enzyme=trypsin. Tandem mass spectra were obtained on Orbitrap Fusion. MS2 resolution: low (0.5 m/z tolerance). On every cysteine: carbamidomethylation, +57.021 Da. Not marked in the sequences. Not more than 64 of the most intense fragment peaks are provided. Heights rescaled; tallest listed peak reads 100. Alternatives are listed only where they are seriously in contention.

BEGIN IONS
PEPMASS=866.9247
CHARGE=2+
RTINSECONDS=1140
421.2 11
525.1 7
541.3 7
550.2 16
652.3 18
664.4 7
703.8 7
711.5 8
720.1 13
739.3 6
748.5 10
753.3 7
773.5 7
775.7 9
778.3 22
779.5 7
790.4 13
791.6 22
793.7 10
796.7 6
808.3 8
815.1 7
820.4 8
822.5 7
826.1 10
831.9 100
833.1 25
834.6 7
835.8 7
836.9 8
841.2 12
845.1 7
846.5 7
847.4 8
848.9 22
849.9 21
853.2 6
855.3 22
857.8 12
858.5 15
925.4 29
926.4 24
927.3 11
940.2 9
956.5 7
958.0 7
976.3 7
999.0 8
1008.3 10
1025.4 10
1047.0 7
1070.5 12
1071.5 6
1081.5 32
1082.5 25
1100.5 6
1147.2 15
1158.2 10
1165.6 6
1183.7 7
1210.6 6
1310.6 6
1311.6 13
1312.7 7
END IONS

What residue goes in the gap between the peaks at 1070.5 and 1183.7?
Spacing 113.2 -> leucine or isoleucine (L/I), residue mass 113.1.

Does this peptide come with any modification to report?
Yes. To be listed: oxidation on M13.

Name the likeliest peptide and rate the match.
FFQTQGVFDIEVM[Oxidation]R - 99%

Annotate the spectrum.
421.2  y(3)
550.2  y(4)
778.3  y(6)
925.4  y(7)
1081.5  y(9)
541.3  y(9)²⁺
1310.6  y(11)
720.1  y(12)²⁺
652.3  b(5)
808.3  b(7)
1070.5  b(9)
1183.7  b(10)
790.4  b(7)-H2O
1165.6  b(10)-H2O
857.8  p-H2O²⁺
1071.5  b(9)+i
1082.5  y(9)+i

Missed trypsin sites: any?
No.

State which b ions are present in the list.
b5, b7, b9 and b10.